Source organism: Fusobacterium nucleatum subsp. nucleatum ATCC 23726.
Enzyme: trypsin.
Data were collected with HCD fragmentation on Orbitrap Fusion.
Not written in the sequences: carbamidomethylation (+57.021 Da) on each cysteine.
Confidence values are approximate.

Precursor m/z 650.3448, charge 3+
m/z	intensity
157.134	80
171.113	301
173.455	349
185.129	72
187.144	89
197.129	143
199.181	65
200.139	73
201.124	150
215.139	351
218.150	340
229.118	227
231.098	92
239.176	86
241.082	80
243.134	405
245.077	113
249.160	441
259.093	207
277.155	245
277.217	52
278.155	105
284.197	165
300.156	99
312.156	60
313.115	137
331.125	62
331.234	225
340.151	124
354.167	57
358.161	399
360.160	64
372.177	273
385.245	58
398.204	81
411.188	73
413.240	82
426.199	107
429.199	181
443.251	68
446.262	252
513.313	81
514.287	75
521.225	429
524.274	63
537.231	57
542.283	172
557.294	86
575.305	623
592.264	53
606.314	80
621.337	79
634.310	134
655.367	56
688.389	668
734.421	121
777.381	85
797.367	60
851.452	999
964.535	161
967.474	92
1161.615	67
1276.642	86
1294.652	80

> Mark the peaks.
218.150: y2, 331.234: y3, 446.262: y4, 575.305: y5, 688.389: y6, 851.452: y7, 964.535: y8, 1294.652: y12, 171.113: b2, 284.197: b3, 413.240: b4, 542.283: b5, 655.367: b6, 200.139: y2-H2O, 201.124: y2-NH3, 557.294: y5-H2O, 1161.615: y11-H2O, 1276.642: y12-H2O, 524.274: b5-H2O, 967.474: b10-H2O, 385.245: a4, 514.287: a5, 157.134: IA-CO internal, 185.129: IA internal, 187.144: TI-CO internal, 197.129: TI-H2O internal, 215.139: TI internal, 229.118: ID internal, 231.098: EE-CO internal, 241.082: EE-H2O internal, 243.134: LE internal, 245.077: ED internal, 249.160: IY-CO internal, 259.093: EE internal, 277.155: IY internal, 300.156: DIA internal, 331.125: DGGT internal, 340.151: EID-H2O internal, 354.167: LEE-H2O internal, 358.161: EID internal, 372.177: LEE internal, 429.199: EDIA internal, 521.225: YIED internal

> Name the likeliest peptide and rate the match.
GLLEEIDGGTIYIEDIAK (very high)

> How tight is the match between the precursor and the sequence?
The calculated m/z equals 650.3420; accordingly, the error equals +4.3 ppm.